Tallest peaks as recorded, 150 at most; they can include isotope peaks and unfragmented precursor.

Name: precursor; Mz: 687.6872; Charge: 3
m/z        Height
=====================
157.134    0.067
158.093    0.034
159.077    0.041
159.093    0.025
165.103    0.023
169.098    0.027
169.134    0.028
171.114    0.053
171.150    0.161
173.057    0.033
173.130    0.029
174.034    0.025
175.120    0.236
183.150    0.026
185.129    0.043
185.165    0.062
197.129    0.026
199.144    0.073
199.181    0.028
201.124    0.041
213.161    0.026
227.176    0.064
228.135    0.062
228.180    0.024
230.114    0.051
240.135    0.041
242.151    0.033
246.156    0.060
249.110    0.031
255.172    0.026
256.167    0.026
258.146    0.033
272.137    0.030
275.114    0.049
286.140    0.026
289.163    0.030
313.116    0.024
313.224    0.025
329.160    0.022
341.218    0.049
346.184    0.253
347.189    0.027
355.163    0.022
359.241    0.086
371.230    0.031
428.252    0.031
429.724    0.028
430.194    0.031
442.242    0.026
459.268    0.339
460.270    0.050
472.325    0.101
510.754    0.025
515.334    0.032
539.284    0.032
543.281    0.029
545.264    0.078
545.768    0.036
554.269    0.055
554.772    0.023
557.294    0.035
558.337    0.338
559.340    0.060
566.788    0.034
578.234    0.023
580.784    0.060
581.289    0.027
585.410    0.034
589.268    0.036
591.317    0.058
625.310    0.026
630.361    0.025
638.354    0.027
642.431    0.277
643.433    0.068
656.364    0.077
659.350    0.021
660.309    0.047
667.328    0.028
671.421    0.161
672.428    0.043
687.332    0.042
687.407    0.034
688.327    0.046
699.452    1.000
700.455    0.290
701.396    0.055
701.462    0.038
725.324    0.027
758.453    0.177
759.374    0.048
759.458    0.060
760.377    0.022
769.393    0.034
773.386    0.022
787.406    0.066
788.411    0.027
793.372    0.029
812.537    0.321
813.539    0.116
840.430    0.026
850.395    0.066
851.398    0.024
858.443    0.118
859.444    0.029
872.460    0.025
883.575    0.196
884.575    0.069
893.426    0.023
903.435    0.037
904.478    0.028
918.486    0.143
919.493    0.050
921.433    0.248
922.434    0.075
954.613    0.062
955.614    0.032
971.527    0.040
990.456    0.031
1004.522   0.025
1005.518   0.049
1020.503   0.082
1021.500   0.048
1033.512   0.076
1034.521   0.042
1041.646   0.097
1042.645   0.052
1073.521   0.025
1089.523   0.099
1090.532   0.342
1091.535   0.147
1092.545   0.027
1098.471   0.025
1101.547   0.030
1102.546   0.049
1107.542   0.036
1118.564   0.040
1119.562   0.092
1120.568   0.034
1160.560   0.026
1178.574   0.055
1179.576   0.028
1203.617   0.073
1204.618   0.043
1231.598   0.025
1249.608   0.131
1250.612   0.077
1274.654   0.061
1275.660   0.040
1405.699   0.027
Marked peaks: 175.120 (y(1) +R), 289.163 (y(2) +N), 346.184 (y(3) +G), 459.268 (y(4) +L), 558.337 (y(5) +V), 671.421 (y(6) +L), 758.453 (y(7) +S), 918.486 (y(8) +C(+57.02)), 1033.512 (y(9) +D), 1090.532 (y(10) +G), 1203.617 (y(11) +L), 1274.654 (y(12) +A), 1405.699 (y(13) +M), 199.144 (b(2) +VV), 256.167 (b(3) +G), 428.252 (b(5) +AT), 543.281 (b(6) +D), 656.364 (b(7) +L), 787.406 (b(8) +M), 858.443 (b(9) +A), 971.527 (b(10) +L), 158.093 (y(1)-NH3), 272.137 (y(2)-NH3), 329.160 (y(3)-NH3), 442.242 (y(4)-NH3), 638.354 (b(7)-H2O), 769.393 (b(8)-H2O), 840.430 (b(9)-H2O), 171.150 (a(2)), 228.135 (internal-VGA), 230.114 (internal-GAT), 242.151 (internal-ALG), 286.140 (internal-LGD), 347.189 (y(3) M+1), 460.270 (y(4) M+1), 559.340 (y(5) M+1), 672.428 (y(6) M+1), 759.458 (y(7) M+1), 788.411 (b(8) M+1), 859.444 (b(9) M+1), 919.493 (y(8) M+1), 1034.521 (y(9) M+1), 1091.535 (y(10) M+1), 1092.545 (y(10) M+2), 1204.618 (y(11) M+1), 1275.660 (y(12) M+1)
ID: VVGATDLMALGDC(+57.02)SLVLGNR - 0.99
Precursor error: +0.2 ppm | Share of listed intensity explained: 37% | Bonds covered: 17 of 19 | Protein match: NADH:ubiquinone reductase (non-electrogenic) (CHLRE_05g232200v5, A0A2K3DS00) | Location: 455-474 | Neutral mass: 2060.040 Da

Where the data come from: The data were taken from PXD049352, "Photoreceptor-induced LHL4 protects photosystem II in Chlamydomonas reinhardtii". In terms of species, the sample is from Chlamydomonas reinhardtii. Proteolysis: trypsin. Data acquired on Orbitrap Exploris 480.